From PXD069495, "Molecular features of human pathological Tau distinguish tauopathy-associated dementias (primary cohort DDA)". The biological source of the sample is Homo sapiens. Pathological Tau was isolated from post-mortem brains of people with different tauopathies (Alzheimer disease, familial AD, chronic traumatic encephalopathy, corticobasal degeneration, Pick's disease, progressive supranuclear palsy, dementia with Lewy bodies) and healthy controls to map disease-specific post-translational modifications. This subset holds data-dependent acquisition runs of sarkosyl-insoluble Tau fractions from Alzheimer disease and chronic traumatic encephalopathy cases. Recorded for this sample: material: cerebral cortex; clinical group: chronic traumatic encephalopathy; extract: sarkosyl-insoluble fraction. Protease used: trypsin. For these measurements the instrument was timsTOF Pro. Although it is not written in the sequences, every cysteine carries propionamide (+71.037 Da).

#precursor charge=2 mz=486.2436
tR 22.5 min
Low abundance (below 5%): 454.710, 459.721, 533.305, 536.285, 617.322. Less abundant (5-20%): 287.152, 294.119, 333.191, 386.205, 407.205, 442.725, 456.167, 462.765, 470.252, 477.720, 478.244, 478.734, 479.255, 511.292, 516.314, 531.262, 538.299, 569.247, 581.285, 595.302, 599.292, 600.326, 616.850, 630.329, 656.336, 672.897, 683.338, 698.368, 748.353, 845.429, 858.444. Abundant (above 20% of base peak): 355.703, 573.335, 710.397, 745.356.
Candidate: SCHGLLDR
Certainty: 99%
Formula: C39H66N14O13S
Bonds covered: 5 of 7
Source protein: Copine-6 (CPNE6, O95741)
Organism: Homo sapiens
Specificity: one end was not made by the enzyme
Ions assigned: 355.703 is y6^2, 386.205 is y3-NH3, 442.725 is y7^2, 456.167 is b4, 477.720 is parent-NH3^2, 516.314 is y4, 569.247 is b5, 573.335 is y5, 710.397 is y6